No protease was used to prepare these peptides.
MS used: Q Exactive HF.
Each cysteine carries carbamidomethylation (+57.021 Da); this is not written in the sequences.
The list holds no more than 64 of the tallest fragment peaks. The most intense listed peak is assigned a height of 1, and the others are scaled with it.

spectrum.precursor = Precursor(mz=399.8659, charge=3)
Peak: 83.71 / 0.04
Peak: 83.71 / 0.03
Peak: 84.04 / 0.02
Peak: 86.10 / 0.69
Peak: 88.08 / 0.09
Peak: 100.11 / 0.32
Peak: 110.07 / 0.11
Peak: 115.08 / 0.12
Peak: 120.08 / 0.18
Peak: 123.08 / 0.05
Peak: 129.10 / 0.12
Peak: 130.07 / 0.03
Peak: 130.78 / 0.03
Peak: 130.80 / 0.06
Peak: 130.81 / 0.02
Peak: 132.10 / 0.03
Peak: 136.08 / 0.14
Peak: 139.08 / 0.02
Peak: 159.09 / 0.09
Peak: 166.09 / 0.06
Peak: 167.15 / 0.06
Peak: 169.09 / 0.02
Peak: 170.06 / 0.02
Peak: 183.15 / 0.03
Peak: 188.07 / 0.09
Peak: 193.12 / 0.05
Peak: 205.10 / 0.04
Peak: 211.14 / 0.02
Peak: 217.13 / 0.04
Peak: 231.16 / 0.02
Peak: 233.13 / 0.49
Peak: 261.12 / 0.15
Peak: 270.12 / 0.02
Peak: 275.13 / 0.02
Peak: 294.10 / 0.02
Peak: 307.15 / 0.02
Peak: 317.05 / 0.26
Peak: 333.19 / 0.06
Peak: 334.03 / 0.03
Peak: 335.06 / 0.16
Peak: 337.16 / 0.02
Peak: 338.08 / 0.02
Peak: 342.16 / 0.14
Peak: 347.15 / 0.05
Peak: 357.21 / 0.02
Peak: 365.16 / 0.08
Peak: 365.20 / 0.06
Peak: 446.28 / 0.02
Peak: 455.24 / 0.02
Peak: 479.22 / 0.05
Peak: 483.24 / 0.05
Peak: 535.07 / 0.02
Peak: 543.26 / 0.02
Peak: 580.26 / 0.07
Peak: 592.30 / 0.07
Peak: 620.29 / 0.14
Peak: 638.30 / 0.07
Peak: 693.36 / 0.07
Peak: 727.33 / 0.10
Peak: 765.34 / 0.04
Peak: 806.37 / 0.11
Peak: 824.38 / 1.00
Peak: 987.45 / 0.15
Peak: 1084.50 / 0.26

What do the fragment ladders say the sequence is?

Charge 3+ and m/z 399.8659 put the neutral mass of the precursor at 1196.576 Da.

y ions, from the C-terminus, starting at water plus a proton (19.018):
y1 205.10: +186.08 = W
y2 342.16: +137.06 = H
y3 479.22: +137.06 = H
y4 580.26: +101.04 = T
y5 727.33: +147.07 = F
y6 824.38: +97.05 = P
y7 987.45: +163.07 = Y
y8 1084.50: +97.05 = P
From the final y ion to the whole peptide (MH+): 113.08 = L/I

Match = LPYPFTHHW, mass (calc.) = 1196.577 Da. Caveat: nothing in these steps tells L from I.

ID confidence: near certain
Peak labels: y1 +W (205.10); y2 +H (342.16); y3 +H (479.22); y4 +T (580.26); y5 +F (727.33); y6 +P (824.38); y7 +Y (987.45); y8 +P (1084.50); b2 +LP (211.14); y6-H2O (806.37); a2 (183.15); int PY-CO (233.13); int PY (261.12); int HH (275.13); int PFTH (483.24); int PFTHH (620.29); Imm-L/I (86.10); Imm-H (110.07); Imm-F (120.08); Imm-Y (136.08); Imm-W (159.09)